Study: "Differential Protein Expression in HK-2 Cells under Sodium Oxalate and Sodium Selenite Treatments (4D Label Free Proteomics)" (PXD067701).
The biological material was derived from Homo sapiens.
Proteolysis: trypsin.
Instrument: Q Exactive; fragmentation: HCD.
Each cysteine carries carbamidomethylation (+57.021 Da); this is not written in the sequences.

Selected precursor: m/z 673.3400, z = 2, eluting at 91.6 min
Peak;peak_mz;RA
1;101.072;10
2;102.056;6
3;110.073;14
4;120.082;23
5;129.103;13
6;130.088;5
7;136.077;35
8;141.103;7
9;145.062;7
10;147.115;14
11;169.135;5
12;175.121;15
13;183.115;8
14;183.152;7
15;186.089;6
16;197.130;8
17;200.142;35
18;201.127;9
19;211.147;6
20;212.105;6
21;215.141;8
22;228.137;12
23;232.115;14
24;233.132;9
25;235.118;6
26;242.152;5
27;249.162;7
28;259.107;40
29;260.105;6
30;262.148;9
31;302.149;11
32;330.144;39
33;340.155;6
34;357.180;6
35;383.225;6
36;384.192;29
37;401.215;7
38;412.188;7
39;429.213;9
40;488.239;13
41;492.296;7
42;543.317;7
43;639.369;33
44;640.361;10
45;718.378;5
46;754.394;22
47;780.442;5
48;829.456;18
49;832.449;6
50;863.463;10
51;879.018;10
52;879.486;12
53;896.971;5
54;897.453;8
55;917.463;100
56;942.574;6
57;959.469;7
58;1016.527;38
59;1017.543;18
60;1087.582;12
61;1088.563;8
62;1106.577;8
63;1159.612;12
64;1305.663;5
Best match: SGNAVYDFFIGR 99%
Modified residues: none
Elemental formula: C62H88N16O18
Monoisotopic mass: 1344.6463 Da
Precursor error: +14.3 ppm
Source protein: Delta(14)-sterol reductase LBR (LBR, Q14739)
Location: 361-372
Measured neutral mass: 1344.665 Da
Specificity: one end was not made by the enzyme
Order taken from the database: S1-G2, F9-G11
Marked peaks: 120.082 immonium F, 136.077 immonium Y, 145.062 b2, 175.121 y1, 186.089 NA internal, 259.107 b3, 302.149 a4, 330.144 b4, 401.215 a5, 412.188 b5-NH3, 429.213 b5, 492.296 y4, 639.369 y5, 754.394 y6, 917.463 y7, 1016.527 y8, 1087.582 y9